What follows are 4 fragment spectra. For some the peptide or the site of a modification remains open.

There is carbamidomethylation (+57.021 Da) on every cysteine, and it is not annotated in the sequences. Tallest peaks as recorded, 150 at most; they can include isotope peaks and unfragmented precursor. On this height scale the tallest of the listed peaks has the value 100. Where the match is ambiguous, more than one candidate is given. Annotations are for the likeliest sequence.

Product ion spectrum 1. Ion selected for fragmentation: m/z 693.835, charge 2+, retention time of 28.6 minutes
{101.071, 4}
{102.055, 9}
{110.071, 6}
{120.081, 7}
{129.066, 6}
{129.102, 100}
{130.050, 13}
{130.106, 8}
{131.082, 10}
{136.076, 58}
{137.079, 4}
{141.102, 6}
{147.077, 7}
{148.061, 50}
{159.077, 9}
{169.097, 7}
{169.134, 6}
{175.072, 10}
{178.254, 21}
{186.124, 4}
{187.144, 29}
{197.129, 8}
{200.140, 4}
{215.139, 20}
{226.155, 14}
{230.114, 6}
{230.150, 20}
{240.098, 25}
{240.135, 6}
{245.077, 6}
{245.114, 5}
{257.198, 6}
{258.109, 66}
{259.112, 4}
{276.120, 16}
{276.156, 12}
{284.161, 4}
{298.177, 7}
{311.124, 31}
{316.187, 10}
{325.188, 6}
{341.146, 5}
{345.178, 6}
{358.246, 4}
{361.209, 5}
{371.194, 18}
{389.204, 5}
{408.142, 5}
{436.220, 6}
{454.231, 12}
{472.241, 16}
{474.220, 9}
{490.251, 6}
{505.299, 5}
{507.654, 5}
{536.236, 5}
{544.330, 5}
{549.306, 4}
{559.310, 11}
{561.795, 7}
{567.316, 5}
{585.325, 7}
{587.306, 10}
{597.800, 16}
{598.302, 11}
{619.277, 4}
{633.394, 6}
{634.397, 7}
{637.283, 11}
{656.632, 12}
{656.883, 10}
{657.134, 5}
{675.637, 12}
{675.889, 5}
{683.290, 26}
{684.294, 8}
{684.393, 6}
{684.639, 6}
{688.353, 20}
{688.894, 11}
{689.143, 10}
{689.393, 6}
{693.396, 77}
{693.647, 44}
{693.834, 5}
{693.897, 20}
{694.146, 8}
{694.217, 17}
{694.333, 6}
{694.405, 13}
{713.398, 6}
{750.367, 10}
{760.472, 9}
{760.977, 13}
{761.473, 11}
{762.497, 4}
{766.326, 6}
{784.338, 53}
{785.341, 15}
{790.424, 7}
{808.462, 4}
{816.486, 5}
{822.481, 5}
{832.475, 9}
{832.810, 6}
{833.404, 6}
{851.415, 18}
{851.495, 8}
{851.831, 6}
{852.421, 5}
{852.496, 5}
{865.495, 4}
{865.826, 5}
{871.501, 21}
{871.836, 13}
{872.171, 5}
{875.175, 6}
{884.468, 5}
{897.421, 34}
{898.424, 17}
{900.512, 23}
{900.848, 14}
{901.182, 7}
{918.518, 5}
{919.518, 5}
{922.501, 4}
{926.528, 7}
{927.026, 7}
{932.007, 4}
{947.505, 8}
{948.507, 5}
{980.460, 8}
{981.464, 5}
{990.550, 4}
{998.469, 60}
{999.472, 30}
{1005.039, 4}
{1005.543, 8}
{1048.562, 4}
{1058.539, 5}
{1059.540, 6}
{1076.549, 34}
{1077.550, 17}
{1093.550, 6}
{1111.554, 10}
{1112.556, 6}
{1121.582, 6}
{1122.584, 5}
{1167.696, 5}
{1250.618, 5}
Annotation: 148.061 (y1), 311.124 (y2), 683.290 (y5), 784.338 (y6), 897.421 (y7), 998.469 (y8), 1111.554 (y9), 175.072 (b2), 276.120 (b3), 389.204 (b4), 490.251 (b5), 832.475 (b8), 947.505 (b9), 1076.549 (b10), 130.050 (y1-H2O), 766.326 (y6-H2O), 980.460 (y8-H2O), 1093.550 (y9-H2O), 597.800 (y10-H2O²⁺), 258.109 (b3-H2O), 371.194 (b4-H2O), 472.241 (b5-H2O), 585.325 (b6-H2O), 1058.539 (b10-H2O), 147.077 (a2), 361.209 (a4), 693.834 (precursor²⁺), 187.144 (TL-CO internal), 197.129 (TL-H2O internal), 215.139 (TL internal), 230.150 (TK internal), 245.077 (DE internal), 298.177 (TLT-H2O internal), 316.187 (TLT internal), 345.178 (TKD internal), 408.142 (DEY internal), 474.220 (TKDE internal), 536.236 (KDEY internal), 102.055 (imm E), 136.076 (imm Y), 137.079 (imm Y isotope), 259.112 (b3-H2O isotope), 598.302 (y10-H2O²⁺ isotope), 684.294 (y5 isotope), 785.341 (y6 isotope), 898.424 (y7 isotope), 948.507 (b9 isotope), 981.464 (y8-H2O isotope), 999.472 (y8 isotope), 1059.540 (b10-H2O isotope), 1077.550 (b10 isotope), 1112.556 (y9 isotope)
Matches:
1. SSTLTLTKDEYE, very strong, 99%

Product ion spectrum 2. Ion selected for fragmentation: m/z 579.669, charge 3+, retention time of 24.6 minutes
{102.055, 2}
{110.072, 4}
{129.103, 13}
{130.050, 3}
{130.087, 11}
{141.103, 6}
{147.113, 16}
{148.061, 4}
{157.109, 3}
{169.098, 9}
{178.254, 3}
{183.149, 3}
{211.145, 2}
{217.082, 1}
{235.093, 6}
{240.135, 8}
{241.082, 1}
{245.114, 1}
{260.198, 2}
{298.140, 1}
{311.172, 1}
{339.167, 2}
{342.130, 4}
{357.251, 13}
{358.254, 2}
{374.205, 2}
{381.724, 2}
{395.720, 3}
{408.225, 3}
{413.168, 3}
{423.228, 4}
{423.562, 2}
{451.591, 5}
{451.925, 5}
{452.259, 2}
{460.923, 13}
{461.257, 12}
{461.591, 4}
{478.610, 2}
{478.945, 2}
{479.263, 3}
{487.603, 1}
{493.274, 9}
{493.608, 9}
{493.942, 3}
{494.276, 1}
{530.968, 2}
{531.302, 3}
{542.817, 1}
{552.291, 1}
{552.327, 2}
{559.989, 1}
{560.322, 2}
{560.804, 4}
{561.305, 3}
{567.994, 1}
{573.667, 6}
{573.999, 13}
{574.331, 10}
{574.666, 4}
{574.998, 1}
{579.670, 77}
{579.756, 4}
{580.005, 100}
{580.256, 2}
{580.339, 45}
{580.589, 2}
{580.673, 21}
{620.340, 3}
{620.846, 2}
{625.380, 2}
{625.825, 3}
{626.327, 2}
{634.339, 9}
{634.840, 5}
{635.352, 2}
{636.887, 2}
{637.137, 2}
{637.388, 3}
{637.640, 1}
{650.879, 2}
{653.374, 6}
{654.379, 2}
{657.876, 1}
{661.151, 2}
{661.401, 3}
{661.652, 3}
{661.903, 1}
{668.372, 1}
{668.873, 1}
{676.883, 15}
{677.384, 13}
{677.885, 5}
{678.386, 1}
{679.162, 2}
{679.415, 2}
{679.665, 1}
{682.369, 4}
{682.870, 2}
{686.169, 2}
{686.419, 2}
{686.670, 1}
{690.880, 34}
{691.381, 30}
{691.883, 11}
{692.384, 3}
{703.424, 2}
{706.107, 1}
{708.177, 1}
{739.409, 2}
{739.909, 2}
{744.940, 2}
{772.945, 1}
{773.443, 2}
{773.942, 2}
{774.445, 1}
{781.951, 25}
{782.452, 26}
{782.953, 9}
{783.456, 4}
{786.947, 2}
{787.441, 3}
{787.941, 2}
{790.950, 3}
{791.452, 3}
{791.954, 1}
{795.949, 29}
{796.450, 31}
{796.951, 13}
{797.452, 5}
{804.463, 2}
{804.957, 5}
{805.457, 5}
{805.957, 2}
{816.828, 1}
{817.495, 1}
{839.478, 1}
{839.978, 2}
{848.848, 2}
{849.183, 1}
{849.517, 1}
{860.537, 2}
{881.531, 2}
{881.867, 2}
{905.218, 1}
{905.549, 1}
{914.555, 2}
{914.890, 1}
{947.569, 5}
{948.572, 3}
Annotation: 147.113 (y1), 260.198 (y2), 357.251 (y3), 860.537 (y7), 947.569 (y8), 542.817 (y9²⁺), 790.950 (y15²⁺), 552.327 (b6), 653.374 (b7), 395.720 (b8²⁺), 560.804 (b11²⁺), 634.339 (b12²⁺), 690.880 (b13²⁺), 739.409 (b14²⁺), 795.949 (b15²⁺), 129.103 (y1-H2O), 130.087 (y1-NH3), 781.951 (y15-H2O²⁺), 552.291 (b11-NH3²⁺), 625.825 (b12-NH3²⁺), 682.369 (b13-NH3²⁺), 786.947 (b15-H2O²⁺), 787.441 (b15-NH3²⁺), 625.380 (a7), 573.667 (precursor-H2O³⁺), 573.999 (precursor-NH3³⁺), 579.670 (precursor³⁺), 183.149 (IP-CO internal), 211.145 (IP internal), 110.072 (imm H), 358.254 (y3 isotope), 561.305 (b11²⁺ isotope), 574.331 (precursor-NH3³⁺ isotope), 574.666 (precursor-NH3³⁺ 2nd isotope), 574.998 (precursor-NH3³⁺ 3rd isotope), 580.005 (precursor³⁺ isotope), 580.339 (precursor³⁺ 2nd isotope), 580.673 (precursor³⁺ 3rd isotope), 626.327 (b12-NH3²⁺ isotope), 634.840 (b12²⁺ isotope), 654.379 (b7 isotope), 682.870 (b13-NH3²⁺ isotope), 691.381 (b13²⁺ isotope), 691.883 (b13²⁺ 2nd isotope), 692.384 (b13²⁺ 3rd isotope), 739.909 (b14²⁺ isotope), 782.452 (y15-H2O²⁺ isotope), 782.953 (y15-H2O²⁺ 2nd isotope), 783.456 (y15-H2O²⁺ 3rd isotope), 787.941 (b15-NH3²⁺ isotope), 791.452 (y15²⁺ isotope), 791.954 (y15²⁺ 2nd isotope), 796.450 (b15²⁺ isotope), 796.951 (b15²⁺ 2nd isotope), 797.452 (b15²⁺ 3rd isotope), 948.572 (y8 isotope)
Matches:
1. RPGIGATHSSRFIPLK, very strong, 99%

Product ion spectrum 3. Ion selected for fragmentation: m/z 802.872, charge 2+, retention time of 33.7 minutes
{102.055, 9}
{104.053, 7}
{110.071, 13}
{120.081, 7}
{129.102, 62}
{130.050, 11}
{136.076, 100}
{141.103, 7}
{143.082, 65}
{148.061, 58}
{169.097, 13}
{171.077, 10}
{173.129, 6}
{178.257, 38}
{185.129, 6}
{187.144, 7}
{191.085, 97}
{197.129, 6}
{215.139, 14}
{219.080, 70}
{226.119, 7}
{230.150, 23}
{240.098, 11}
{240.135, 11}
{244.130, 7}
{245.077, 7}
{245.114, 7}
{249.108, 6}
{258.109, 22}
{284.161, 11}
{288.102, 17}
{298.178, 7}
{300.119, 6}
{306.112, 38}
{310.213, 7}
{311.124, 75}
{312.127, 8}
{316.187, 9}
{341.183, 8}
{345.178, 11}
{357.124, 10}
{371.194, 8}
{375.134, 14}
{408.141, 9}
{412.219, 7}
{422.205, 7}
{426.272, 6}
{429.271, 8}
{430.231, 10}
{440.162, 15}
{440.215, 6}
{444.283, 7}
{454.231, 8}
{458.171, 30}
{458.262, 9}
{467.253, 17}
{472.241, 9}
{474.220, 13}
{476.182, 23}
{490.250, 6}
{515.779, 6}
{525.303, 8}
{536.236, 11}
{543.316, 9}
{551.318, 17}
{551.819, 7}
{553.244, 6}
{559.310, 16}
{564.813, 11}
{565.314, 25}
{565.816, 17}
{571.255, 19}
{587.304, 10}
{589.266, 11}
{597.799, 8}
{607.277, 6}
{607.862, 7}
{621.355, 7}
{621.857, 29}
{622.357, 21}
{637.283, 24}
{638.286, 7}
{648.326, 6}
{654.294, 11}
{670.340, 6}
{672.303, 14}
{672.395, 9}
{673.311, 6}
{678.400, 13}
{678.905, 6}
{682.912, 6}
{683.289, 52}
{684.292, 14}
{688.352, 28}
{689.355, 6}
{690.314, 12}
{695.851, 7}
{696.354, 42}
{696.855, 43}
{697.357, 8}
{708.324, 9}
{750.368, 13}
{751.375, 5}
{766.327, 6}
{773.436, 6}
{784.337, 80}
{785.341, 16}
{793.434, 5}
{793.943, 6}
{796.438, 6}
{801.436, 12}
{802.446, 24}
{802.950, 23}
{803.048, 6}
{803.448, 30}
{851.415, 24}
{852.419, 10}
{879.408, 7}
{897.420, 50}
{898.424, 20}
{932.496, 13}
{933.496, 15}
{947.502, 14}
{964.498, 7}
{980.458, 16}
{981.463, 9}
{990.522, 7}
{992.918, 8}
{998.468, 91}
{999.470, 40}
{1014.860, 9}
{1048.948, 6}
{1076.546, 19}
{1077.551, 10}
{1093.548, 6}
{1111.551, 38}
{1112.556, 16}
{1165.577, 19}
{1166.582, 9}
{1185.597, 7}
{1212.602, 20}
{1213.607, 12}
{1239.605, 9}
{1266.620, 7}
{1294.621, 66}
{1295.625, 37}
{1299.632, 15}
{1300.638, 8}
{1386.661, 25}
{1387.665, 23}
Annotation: 148.061 (y1), 311.124 (y2), 683.289 (y5), 784.337 (y6), 897.420 (y7), 998.468 (y8), 1111.551 (y9), 1212.602 (y10), 1299.632 (y11), 1386.661 (y12), 219.080 (b2), 306.112 (b3), 607.277 (b6), 708.324 (b7), 1165.577 (b11), 1294.621 (b12), 130.050 (y1-H2O), 766.327 (y6-H2O), 879.408 (y7-H2O), 980.458 (y8-H2O), 1093.548 (y9-H2O), 597.799 (y10-H2O²⁺), 288.102 (b3-H2O), 375.134 (b4-H2O), 476.182 (b5-H2O), 589.266 (b6-H2O), 690.314 (b7-H2O), 191.085 (a2), 1266.620 (a12), 187.144 (TL-CO internal), 197.129 (TL-H2O internal), 215.139 (TL internal), 230.150 (TK internal), 244.130 (KD internal), 245.077 (DE internal), 298.178 (TLT-H2O internal), 316.187 (TLT internal), 345.178 (TKD internal), 408.141 (DEY internal), 429.271 (TLTL internal), 444.283 (TLTK internal), 458.262 (LTKD internal), 474.220 (TKDE internal), 536.236 (KDEY internal), 102.055 (imm E), 104.053 (imm M), 136.076 (imm Y), 312.127 (y2 isotope), 684.292 (y5 isotope), 785.341 (y6 isotope), 898.424 (y7 isotope), 981.463 (y8-H2O isotope), 999.470 (y8 isotope), 1112.556 (y9 isotope), 1166.582 (b11 isotope), 1213.607 (y10 isotope), 1295.625 (b12 isotope), 1300.638 (y11 isotope), 1387.665 (y12 isotope)
Matches:
1. SMSSTLTLTKDEYE, very strong, 99%

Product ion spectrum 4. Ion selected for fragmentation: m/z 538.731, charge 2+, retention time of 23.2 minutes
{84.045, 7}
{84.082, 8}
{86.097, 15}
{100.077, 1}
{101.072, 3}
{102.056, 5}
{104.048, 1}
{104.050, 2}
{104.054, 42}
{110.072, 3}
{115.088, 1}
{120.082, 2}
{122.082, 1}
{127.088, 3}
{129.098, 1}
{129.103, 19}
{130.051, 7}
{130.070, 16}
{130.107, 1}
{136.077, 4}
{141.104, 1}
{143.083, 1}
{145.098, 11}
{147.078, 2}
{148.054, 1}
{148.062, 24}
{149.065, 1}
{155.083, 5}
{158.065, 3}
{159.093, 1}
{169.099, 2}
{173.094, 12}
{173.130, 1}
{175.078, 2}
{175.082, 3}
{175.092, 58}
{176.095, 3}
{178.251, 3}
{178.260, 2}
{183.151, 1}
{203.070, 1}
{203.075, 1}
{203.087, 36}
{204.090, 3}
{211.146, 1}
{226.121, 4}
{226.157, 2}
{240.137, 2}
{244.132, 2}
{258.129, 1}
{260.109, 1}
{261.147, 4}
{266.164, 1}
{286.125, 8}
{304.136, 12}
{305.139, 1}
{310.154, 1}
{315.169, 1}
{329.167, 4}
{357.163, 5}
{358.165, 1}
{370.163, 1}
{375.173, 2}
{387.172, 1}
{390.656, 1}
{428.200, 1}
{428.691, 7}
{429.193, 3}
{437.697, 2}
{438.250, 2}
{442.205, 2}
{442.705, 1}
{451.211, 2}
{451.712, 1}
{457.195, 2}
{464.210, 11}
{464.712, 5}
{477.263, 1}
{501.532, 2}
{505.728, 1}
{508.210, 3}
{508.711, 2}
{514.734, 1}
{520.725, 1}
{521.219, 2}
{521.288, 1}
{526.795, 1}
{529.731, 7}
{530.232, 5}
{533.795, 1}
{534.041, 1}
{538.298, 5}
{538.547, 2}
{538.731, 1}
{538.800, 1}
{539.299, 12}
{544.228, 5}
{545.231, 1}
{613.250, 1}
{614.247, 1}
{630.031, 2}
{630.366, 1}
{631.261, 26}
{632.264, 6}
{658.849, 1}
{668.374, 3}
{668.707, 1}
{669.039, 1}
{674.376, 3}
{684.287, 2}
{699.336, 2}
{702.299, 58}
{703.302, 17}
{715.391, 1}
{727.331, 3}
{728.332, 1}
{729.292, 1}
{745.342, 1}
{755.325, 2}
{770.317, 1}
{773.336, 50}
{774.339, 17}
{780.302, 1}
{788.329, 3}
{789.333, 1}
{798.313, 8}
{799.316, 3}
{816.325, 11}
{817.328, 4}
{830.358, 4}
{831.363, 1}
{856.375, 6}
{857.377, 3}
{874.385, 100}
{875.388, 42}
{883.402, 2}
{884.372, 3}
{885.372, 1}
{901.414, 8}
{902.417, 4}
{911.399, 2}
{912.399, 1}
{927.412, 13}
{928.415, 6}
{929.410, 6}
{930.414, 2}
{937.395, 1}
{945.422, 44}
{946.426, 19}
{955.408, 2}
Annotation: no ion series assigned
Matches: unidentified

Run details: Material from Homo sapiens was analysed. The study examines how ACAD10 and ACAD11 metabolize 4-hydroxy fatty acids and how ACAD10 is internally cleaved during maturation. This dataset contains proteomic analysis of HA-tagged ACAD10 pulled down from HepG2 cells, used to map the internal cleavage site of ACAD10 by searching with trypsin or GluC (semi-specific) digestion settings. The peptides come from proteins digested with Glu-C. Instrument used: Orbitrap Fusion Lumos. Fragmentation used: HCD.